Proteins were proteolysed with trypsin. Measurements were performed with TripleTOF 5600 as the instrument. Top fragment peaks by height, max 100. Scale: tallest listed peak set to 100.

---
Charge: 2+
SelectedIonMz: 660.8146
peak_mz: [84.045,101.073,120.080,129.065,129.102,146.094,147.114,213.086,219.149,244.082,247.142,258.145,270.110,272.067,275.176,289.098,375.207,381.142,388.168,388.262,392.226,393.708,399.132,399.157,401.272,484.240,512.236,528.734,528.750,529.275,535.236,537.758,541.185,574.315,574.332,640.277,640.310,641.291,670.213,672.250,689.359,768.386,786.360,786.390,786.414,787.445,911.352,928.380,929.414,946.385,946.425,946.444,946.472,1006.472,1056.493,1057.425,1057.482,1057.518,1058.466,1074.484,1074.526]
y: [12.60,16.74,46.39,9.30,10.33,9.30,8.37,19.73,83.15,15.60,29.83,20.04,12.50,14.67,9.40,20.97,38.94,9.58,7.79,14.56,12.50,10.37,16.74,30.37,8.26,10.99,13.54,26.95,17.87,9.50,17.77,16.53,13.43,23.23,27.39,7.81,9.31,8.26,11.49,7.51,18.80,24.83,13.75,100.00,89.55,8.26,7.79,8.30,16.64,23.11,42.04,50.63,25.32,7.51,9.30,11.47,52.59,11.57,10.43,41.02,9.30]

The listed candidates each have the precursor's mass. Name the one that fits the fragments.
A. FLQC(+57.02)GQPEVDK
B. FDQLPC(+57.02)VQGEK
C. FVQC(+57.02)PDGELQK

C, which is FVQC(+57.02)PDGELQK. Tally of matched b and y ions: 1 for A, 1 for B and 13 for C.

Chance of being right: 99%
Fragment assignments: Imm-E-H2O = 84.05; Imm-Q = 101.07; Imm-F = 120.08; y1-H2O = 129.10; y1 = 147.11; a2 = 219.15; b2 = 247.14; y2-NH3 = 258.15; internal PDG = 270.11; y2 = 275.18; internal QC(+57.02) = 289.10; b3 = 375.21; internal VQC(+57.02) = 388.17; y3 = 388.26; y7++ = 393.71; internal PDGE = 399.16; internal PDGEL = 512.24; y9-H2O++ = 528.75; b4 = 535.24; y9++ = 537.76; y5 = 574.32; y6 = 689.36; y7-H2O = 768.39; y7 = 786.39; y8-NH3 = 929.41; y8 = 946.43; y9-H2O = 1056.49; y9-NH3 = 1057.48; y9 = 1074.48